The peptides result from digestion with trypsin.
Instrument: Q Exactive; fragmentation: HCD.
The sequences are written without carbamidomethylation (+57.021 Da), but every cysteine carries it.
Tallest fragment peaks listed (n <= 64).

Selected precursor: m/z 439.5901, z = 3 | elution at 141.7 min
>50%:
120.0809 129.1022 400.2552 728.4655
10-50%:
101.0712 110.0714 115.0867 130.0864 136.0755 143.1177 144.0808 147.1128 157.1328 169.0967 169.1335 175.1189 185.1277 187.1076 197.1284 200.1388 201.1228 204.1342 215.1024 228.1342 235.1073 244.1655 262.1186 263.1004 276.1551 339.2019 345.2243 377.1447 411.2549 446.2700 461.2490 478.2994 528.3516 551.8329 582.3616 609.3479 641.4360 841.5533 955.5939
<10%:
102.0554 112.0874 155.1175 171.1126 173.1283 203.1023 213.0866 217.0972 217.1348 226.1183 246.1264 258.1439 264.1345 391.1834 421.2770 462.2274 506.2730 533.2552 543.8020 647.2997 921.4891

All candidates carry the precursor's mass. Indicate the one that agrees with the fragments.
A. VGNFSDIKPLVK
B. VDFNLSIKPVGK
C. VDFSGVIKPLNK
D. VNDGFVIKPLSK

The answer is B. Match counts for b and y ions: 2 for A, 13 for B, 6 for C and 2 for D.

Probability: 99%
Fragment assignments:
imm(F)	120.0809
y1-H2O	129.1022
y1-NH3	130.0864
y1	147.1128
internal PV-CO	169.1335
internal LS-CO	173.1283
a2	187.1076
internal PV	197.1284
internal NL-CO	200.1388
internal LS	201.1228
y2	204.1342
b2	215.1024
internal NL	228.1342
internal DF-CO	235.1073
internal FN	262.1186
internal DF	263.1004
internal DFN	377.1447
y4	400.2552
y8^2	421.2770
y9^2	478.2994
y5	528.3516
y10^2	551.8329
y11^2	609.3479
y6	641.4360
y7	728.4655
y8	841.5533
y9	955.5939